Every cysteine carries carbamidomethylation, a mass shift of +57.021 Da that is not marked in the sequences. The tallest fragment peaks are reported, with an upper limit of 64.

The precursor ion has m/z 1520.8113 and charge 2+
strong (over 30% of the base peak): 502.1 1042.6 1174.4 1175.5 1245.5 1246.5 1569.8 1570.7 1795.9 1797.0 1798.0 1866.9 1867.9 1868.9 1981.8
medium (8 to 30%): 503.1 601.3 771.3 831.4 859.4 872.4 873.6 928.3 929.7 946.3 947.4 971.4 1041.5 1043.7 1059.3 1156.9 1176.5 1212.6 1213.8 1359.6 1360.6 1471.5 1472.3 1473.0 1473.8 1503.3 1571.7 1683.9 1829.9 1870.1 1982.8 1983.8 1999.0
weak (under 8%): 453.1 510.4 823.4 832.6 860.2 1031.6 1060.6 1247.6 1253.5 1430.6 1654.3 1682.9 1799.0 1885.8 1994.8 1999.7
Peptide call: [-17.0265]-QAGIALAGGHSIDAPEPIFGLAVTGIVPTER
Certainty: 0.99
Also possible: none
Modified residues: cyclisation to pyroglutamate on the N-terminus | Backbone bonds with an ion: 15 of 30 | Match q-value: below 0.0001 | Taxon: Escherichia coli | Order taken from the database: Q1-H10, P15-E16, P17-I18, G25-I26, P28-R31
Peak identities: 1867.9 (b20-H2O), 1174.4 (b13), 1866.9 (y18), 1795.9 (y17), 1797.0 (y17 M+1), 1245.5 (b14), 1868.9 (b20-H2O M+1), 1246.5 (b14 M+1), 502.1 (y4), 1042.6 (y10), 1175.5 (b13 M+1), 1569.8 (y15), 1981.8 (y19), 872.4 (y8), 946.3 (b11), 1212.6 (y12), 1359.6 (y13), 859.4 (b10), 1982.8 (y19 M+1), 971.4 (y9), 771.3 (y7), 1471.5 (b16), 601.3 (y5), 1041.5 (b12-H2O), 1999.0 (b21), 1043.7 (y10 M+1), 1360.6 (y13 M+1), 947.4 (b11 M+1), 831.4 (a10), 1059.3 (b12), 928.3 (b11-H2O), 873.6 (y8 M+1), 503.1 (y4 M+1), 860.2 (b10 M+1), 1885.8 (b20), 1031.6 (a12)

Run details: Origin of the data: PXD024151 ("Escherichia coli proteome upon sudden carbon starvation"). Species sampled: Escherichia coli. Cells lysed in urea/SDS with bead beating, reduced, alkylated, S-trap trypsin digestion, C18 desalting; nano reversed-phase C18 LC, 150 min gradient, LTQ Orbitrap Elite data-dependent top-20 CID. Sample details: material: cells. Proteolysis: trypsin. Tandem mass spectra were obtained on LTQ Orbitrap Elite by means of CID fragmentation. The fragment scans are low resolution (about ±0.5 m/z).